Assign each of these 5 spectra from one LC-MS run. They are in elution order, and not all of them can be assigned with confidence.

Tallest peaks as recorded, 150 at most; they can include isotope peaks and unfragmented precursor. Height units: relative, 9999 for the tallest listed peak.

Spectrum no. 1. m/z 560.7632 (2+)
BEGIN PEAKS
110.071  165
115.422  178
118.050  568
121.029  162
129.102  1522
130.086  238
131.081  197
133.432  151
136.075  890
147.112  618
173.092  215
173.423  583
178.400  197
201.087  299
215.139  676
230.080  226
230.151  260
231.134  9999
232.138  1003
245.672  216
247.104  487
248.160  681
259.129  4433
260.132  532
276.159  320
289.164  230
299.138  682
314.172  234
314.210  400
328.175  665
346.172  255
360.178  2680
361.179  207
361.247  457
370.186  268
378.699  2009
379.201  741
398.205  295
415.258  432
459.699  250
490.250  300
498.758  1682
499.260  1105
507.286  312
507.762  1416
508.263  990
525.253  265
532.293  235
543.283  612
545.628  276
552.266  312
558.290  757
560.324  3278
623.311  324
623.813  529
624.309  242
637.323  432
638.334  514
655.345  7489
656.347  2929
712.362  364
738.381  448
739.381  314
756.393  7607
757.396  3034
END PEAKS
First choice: none found

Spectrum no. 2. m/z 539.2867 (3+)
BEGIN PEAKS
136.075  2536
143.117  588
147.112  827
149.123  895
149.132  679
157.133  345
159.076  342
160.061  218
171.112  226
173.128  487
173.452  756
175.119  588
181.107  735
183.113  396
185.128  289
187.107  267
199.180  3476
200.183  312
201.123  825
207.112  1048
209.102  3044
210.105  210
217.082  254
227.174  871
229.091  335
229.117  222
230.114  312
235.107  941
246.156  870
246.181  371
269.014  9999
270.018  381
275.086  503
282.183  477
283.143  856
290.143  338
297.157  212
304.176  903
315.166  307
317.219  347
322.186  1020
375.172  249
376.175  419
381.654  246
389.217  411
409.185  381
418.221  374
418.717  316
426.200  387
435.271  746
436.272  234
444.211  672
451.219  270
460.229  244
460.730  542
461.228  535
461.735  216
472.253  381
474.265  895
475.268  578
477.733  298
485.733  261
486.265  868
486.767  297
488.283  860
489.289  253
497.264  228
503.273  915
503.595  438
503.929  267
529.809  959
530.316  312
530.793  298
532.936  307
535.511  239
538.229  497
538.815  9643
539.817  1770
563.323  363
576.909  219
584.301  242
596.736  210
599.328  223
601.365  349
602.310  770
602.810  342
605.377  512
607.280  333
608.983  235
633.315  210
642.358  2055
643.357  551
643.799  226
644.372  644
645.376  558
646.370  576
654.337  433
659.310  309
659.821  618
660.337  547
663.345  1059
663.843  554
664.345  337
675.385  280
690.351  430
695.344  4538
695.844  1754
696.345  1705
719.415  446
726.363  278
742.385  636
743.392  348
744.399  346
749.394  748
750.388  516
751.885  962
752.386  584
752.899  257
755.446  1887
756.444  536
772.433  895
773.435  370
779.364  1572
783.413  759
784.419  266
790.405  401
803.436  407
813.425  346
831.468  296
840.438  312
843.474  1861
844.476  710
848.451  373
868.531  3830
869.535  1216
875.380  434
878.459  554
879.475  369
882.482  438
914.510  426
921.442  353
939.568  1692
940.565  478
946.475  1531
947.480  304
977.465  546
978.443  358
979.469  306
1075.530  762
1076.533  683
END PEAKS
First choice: LIADKEYGYM(ox)VAVK [fairly confident, 95%]
Calculated mass: 1614.8327 Da
Peak annotations:
m/z 695.344: y12++
m/z 199.180: a2
m/z 136.075: imm. Y
m/z 695.844: y12++ M+1
m/z 696.345: y12++ M+2
m/z 946.475: y8
m/z 663.345: y12-CH4SO++
m/z 751.885: y13++
m/z 227.174: b2
m/z 147.112: y1
m/z 602.310: y10++
m/z 1075.530: y9
m/z 783.413: y7
m/z 1076.533: y9 M+1
m/z 444.211: internal ADKE
m/z 659.821: y11++
m/z 752.386: y13++ M+1
m/z 663.843: y12-CH4SO++ M+1
m/z 719.415: y7-CH4SO
m/z 246.181: y2
m/z 563.323: y5
m/z 317.219: y3
m/z 602.810: y10++ M+1
m/z 664.345: y12-CH4SO++ M+2
m/z 200.183: a2 M+1
m/z 315.166: internal ADK
m/z 947.480: y8 M+1
m/z 726.363: b13-H2O++
m/z 784.419: y7 M+1

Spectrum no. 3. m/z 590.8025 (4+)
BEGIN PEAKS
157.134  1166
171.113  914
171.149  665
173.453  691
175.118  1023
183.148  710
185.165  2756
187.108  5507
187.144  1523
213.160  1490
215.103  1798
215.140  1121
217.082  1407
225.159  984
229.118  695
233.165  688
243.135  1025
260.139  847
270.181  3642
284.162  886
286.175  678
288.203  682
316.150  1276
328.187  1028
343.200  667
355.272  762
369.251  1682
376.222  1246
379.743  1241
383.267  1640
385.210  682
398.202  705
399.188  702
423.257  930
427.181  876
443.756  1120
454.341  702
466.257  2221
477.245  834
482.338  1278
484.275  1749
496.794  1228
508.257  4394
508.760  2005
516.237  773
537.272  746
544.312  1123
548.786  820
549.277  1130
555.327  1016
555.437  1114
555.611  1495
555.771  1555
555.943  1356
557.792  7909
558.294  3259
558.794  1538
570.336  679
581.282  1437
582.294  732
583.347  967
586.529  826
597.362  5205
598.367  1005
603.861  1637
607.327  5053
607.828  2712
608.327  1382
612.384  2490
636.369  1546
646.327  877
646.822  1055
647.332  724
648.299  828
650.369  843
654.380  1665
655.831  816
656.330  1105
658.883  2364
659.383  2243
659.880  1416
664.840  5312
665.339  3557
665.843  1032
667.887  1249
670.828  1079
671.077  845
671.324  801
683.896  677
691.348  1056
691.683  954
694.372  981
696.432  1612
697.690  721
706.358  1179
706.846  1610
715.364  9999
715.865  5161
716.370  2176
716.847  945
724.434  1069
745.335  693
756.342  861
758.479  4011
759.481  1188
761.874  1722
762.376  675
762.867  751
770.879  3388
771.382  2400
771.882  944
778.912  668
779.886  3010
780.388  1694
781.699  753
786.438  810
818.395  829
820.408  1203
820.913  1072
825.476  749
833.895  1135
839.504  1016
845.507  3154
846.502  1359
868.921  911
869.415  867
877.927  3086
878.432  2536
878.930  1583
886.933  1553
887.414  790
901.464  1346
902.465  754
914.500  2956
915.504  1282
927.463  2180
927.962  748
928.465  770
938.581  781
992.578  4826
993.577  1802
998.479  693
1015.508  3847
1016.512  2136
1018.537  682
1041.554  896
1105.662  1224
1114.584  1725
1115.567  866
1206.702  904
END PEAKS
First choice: unknown

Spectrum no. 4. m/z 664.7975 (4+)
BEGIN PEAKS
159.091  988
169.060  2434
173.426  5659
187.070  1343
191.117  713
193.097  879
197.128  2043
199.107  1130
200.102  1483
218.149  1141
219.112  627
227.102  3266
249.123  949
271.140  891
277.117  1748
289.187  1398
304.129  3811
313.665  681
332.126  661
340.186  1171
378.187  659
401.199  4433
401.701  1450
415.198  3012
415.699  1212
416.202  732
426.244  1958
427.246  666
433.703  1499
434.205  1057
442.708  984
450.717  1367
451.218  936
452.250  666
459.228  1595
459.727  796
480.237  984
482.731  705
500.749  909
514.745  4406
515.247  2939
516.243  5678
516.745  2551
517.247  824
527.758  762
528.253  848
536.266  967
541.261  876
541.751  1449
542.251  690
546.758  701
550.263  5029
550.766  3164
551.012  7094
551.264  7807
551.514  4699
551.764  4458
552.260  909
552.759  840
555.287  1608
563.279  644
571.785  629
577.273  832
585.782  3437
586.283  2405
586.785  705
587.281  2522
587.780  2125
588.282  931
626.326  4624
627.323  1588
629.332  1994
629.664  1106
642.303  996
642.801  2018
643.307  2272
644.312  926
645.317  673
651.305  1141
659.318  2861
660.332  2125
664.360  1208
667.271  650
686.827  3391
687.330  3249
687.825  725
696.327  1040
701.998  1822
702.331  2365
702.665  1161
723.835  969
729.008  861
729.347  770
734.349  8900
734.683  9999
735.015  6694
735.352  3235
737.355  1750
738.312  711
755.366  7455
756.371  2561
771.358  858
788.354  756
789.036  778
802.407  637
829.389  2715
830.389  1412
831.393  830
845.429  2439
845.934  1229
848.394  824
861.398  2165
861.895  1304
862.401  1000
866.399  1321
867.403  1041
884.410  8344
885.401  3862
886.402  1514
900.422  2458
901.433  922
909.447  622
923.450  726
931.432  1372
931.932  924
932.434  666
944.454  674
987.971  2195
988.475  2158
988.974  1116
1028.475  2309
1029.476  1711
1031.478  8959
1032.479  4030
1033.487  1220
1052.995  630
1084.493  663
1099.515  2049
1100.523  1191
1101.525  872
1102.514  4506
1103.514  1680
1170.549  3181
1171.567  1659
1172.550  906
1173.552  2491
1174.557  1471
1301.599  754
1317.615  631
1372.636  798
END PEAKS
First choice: not identified

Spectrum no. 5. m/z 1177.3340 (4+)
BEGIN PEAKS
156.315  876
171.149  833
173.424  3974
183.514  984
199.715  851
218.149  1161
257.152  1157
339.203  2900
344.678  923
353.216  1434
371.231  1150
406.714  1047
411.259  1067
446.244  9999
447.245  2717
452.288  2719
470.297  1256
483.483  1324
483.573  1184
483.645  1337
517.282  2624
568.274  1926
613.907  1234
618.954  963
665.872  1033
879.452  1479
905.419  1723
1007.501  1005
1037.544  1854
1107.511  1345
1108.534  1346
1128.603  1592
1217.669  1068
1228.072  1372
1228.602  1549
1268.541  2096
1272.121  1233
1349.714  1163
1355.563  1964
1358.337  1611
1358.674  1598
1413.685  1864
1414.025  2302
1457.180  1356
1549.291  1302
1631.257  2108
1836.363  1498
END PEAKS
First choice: not identified

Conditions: Study of urolithin metabolism by gut Enterocloster species. Cultures of E. asparagiformis, E. citroniae and E. pacaense were treated with urolithin M6 or DMSO vehicle, and untargeted proteomics was used to find proteins induced by the urolithin, leading to a 10-hydroxy urolithin dehydroxylase operon (uxd). Conditions of this sample: material: cell lysate; treatment: vehicle (DMSO); time: 4 h. The proteins were cleaved with trypsin. Analysis was carried out on Orbitrap Fusion.